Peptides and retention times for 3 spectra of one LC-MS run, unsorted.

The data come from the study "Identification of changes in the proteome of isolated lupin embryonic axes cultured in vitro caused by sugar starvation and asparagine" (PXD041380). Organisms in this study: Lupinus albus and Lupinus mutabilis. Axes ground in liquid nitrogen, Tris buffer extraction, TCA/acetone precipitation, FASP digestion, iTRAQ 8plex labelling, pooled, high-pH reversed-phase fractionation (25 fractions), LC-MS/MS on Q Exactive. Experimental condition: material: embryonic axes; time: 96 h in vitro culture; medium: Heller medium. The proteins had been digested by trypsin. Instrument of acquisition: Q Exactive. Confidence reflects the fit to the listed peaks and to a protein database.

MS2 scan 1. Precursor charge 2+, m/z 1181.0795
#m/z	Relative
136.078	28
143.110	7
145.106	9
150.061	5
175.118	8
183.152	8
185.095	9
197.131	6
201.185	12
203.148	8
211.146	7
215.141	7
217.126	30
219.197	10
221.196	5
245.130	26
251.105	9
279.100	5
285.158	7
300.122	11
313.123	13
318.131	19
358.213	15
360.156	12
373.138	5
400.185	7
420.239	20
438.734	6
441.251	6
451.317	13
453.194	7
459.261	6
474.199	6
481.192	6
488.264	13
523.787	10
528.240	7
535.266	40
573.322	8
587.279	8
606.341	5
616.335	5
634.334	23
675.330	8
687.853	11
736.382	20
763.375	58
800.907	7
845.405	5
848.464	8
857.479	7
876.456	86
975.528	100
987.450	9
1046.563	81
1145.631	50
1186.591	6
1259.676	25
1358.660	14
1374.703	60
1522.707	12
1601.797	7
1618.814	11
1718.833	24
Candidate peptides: {"[iTRAQ8plex]-DDVELVAVNDPFITTDYM": "99%"}
Annotation: y2 = 313.123, y8 = 987.450, b1 = 420.239, b2 = 535.266, b3 = 634.334, b4 = 763.375, b5 = 876.456, b6 = 975.528, b7 = 1046.563, b8 = 1145.631, b9 = 1259.676, b10 = 1374.703, b12 = 1618.814, b12-NH3 = 1601.797, a3 = 606.341, a5 = 848.464, int(DY) = 279.100, int(AVN) = 285.158, int(TTD) = 318.131, int(PFI) = 358.213, int(DPF) = 360.156, int(PFIT) = 459.261, int(NDPF) = 474.199, int(TTDY) = 481.192, int(PFITTD) = 675.330, Imm-Y = 136.078
Elution time: 157.8 minutes

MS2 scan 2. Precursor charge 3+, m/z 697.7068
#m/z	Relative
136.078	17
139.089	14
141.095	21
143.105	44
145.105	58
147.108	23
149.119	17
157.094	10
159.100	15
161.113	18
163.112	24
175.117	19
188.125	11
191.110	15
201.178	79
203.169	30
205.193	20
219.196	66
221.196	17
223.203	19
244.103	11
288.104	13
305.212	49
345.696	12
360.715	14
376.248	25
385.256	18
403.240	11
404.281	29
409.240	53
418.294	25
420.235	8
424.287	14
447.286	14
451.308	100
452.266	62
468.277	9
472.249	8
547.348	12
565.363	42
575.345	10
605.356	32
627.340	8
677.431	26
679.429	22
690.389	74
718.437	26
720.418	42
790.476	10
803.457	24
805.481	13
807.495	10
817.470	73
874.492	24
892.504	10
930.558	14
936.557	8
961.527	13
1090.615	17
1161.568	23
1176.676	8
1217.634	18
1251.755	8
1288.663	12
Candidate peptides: {"[iTRAQ8plex]-AAQDIAN[Deamidated]GDLPPTHPIR": "90%"}
Annotation: y1 = 175.117, y3 = 385.256, y6 = 720.418, y6++ = 360.715, y7 = 817.470, y7++ = 409.240, y8 = 930.558, y11 = 1217.634, y12 = 1288.663, b1 = 376.248, b2 = 447.286, b3 = 575.345, b5 = 803.457, b6 = 874.492, b9 = 1161.568, y5-H2O = 605.356, a3 = 547.348, whole tag = 305.212
Elution time: 55.5 minutes

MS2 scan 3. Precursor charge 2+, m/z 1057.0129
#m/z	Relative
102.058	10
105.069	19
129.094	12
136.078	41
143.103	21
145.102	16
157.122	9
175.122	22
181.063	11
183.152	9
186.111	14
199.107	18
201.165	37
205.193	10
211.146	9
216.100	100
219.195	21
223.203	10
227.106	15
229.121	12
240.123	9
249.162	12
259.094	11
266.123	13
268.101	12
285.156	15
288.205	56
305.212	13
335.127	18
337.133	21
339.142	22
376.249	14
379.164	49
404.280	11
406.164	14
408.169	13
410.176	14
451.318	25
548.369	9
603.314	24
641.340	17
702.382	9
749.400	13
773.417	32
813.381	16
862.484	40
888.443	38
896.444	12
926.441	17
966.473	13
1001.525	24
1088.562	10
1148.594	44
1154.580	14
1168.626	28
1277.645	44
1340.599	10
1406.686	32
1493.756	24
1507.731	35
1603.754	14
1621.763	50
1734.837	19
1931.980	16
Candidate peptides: {"SQYLNTEEFIDAVAEDLR": "99%"}
Annotation: y1 = 175.122, y2 = 288.205, y5 = 603.314, y6 = 702.382, y7 = 773.417, y8 = 888.443, y9 = 1001.525, y10 = 1148.594, y11 = 1277.645, y12 = 1406.686, y13 = 1507.731, y14 = 1621.763, y15 = 1734.837, b2 = 216.100, b3 = 379.164, b11 = 1340.599, y14-H2O = 1603.754, int(ID) = 229.121, int(EE) = 259.094, int(EEF) = 406.164, Imm-Y = 136.078
Elution time: 171.9 minutes